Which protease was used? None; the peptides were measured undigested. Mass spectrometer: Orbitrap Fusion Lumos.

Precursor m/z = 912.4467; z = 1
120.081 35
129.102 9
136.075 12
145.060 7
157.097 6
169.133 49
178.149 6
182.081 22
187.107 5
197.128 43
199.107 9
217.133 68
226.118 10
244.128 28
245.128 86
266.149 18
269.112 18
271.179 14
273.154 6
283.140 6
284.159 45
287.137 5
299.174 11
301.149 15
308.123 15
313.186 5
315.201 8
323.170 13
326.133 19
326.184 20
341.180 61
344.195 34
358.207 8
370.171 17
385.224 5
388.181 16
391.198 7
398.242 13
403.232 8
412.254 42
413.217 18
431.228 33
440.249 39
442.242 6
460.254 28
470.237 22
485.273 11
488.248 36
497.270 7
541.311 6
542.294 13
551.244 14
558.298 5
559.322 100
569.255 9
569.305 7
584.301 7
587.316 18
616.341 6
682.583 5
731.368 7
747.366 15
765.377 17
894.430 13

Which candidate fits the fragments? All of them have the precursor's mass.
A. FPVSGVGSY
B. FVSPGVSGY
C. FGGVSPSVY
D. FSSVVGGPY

Which one? A, FPVSGVGSY.

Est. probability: 99%
Fragment ions: 559.32 -> a6, 245.13 -> b2, 217.13 -> a2, 341.18 -> int. PVSG, 284.16 -> int. PVS, 440.25 -> int. PVSGV, 488.25 -> b5, 120.08 -> imm. F, 344.20 -> b3, 431.23 -> b4, 460.25 -> a5, 244.13 -> int. VSG, 182.08 -> y1, 470.24 -> b5-H2O, 326.13 -> y3, 413.22 -> b4-H2O, 266.15 -> int. PVS-H2O, 269.11 -> y2, 587.32 -> b6, 765.38 -> y8, 308.12 -> y3-H2O, 747.37 -> y8-H2O, 301.15 -> int. SGVG, 551.24 -> y6-H2O, 894.43 -> parent-H2O, 136.08 -> imm. Y, 226.12 -> int. VSG-H2O, 569.26 -> y6, 403.23 -> a4, 497.27 -> int. PVSGVG, 731.37 -> b8, 569.31 -> b6-H2O